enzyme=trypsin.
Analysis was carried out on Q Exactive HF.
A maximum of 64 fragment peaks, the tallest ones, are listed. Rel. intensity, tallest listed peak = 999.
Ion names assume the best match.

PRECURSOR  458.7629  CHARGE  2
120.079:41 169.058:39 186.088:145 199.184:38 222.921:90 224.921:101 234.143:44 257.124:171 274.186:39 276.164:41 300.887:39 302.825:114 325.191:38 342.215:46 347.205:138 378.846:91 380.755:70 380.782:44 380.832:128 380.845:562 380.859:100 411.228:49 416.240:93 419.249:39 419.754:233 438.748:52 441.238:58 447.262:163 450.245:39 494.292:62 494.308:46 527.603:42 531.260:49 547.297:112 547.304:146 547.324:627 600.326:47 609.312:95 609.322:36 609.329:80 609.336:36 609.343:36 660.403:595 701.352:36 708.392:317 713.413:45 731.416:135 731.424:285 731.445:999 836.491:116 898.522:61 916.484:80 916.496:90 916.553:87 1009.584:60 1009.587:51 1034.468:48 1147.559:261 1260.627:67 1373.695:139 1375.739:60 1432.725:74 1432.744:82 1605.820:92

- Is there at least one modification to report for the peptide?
  No.

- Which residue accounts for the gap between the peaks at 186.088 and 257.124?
  The gap is 71.036, which matches alanine (A), residue mass 71.037.

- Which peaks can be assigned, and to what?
  y2 +TR 276.164
y3 +A 347.205
y5 +SI 547.324
y6 +L 660.403
y7 +A 731.445
b2 +GQ 186.088
b3 +A 257.124
b2-NH3 169.058
prec-NH3^2+ 450.245

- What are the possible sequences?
  GQALSIATR
Certainty: probable, 95%